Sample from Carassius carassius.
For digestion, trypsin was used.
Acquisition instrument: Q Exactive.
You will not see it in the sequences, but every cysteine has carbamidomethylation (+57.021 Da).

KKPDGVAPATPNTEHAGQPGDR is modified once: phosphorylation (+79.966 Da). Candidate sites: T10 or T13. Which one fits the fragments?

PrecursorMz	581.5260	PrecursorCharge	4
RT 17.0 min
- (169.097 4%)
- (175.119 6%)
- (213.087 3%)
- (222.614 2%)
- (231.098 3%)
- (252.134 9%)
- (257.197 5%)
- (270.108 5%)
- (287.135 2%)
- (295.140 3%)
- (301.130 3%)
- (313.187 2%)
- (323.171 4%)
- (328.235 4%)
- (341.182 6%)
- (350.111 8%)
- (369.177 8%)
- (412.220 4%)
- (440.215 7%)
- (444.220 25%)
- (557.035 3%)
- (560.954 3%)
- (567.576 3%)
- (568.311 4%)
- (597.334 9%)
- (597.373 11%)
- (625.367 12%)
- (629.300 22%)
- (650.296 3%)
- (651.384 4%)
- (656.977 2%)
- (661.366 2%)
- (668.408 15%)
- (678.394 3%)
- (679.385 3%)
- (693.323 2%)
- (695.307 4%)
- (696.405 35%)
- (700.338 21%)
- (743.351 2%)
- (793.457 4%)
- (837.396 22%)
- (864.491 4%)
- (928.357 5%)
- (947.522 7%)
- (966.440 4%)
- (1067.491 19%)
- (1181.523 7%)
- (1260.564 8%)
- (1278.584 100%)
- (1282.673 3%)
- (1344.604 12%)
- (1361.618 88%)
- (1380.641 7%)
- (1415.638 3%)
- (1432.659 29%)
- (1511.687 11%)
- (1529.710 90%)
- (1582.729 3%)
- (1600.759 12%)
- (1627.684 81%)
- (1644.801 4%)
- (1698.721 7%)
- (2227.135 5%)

The observation of y10 at 1067.491, y11 at 1181.523 and y12 at 1278.584 is consistent with T10 and inconsistent with T13. The modification is located at T10, i.e. KKPDGVAPAT[Phospho]PNTEHAGQPGDR.

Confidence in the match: confident
Peak labels:
169.097 → internal AP
175.119 → y1
213.087 → internal PD
222.614 → y4^2+
231.098 → internal TE
257.197 → b2
270.108 → internal PDG
313.187 → b6^2+
341.182 → internal KPD
350.111 → internal PAT[Phospho]
369.177 → internal PDGV
440.215 → internal PDGVA
444.220 → y4
557.035 → p-H3PO4^4+
597.373 → a6
625.367 → b6
629.300 → y6
668.408 → a7
678.394 → b7-H2O
696.405 → b7
700.338 → y7
793.457 → b8
837.396 → y8
864.491 → b9
966.440 → y9
1067.491 → y10
1181.523 → y11
1260.564 → y12-H2O
1278.584 → y12
1361.618 → y13-H3PO4
1432.659 → y14-H3PO4
1529.710 → y15-H3PO4
1600.759 → y16-H3PO4
1627.684 → y15
1698.721 → y16